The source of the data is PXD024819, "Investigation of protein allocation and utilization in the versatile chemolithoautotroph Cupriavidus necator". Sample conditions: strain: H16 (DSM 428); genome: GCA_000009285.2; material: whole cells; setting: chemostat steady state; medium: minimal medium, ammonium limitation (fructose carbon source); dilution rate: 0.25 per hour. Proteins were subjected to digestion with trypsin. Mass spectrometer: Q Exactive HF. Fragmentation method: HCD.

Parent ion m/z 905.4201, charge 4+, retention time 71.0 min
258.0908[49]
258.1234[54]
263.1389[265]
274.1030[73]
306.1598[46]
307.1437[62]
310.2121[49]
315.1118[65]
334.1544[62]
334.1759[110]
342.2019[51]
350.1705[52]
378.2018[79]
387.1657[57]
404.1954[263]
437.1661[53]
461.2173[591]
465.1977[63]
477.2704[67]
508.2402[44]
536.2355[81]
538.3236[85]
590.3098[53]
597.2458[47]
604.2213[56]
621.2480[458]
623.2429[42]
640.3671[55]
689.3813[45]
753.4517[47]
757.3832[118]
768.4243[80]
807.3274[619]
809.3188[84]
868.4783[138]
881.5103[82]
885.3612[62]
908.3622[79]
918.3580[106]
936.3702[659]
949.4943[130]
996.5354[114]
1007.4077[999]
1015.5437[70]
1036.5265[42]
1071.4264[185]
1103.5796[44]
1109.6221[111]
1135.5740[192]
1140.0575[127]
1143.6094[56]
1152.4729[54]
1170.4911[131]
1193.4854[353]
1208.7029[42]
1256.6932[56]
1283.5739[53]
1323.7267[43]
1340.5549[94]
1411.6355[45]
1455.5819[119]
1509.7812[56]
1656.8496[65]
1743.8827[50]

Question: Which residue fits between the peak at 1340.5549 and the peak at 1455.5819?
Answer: Here the gap is 115.0270, a match for aspartate (D) with its residue mass of 115.0269.

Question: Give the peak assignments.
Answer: y8 = 1007.4077 | y7 = 936.3702 | y6 = 807.3274 | y4 = 461.2173 | y5 = 621.2480 | y9 = 1193.4854 | b2 = 263.1389 | y3 = 404.1954 | b10 = 1071.4264 | b11 = 1170.4911 | b21 2+ = 1140.0575 | y11 = 1455.5819 | y7-H2O = 918.3580 | y10 = 1340.5549 | int(PVLLD) = 538.3236 | b5 = 536.2355 | int(SDA) = 274.1030 | int(C[+57.0215]GP) = 315.1118 | b4 = 465.1977 | b8 = 885.3612 | int(FW) = 334.1544 | y2 = 307.1437 | y3-NH3 = 387.1657 | y5-NH3 = 604.2213 | int(WA) = 258.1234 | b12 = 1283.5739 | b3 = 350.1705 | int(LLD) = 342.2019 | int(PVL) = 310.2121 | int(PC[+57.0215]) = 258.0908 | y9 2+ = 597.2458 | int(FW-CO) = 306.1598 | b13 = 1411.6355 | a5 = 508.2402

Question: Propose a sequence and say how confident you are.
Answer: YVSDASFDADVLQSDKPVLLDFWAEWC[+57.0215]GPC[+57.0215]K
Match probability: 99%